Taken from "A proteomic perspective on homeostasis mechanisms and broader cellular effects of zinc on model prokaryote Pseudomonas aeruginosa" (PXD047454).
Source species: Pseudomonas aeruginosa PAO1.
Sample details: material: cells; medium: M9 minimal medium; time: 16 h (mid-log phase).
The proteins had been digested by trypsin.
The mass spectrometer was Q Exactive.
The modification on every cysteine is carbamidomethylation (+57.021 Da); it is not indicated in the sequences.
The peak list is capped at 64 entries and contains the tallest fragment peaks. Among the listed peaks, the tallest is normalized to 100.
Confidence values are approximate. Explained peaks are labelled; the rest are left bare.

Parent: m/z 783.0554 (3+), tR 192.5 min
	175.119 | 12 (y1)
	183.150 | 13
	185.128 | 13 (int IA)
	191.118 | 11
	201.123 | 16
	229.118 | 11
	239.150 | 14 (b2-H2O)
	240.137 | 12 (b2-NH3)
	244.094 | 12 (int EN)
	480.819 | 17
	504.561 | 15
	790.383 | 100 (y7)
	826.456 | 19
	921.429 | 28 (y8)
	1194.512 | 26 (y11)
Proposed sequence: QKPIAELLEMSDAMGLENMAR (confidence 0.60)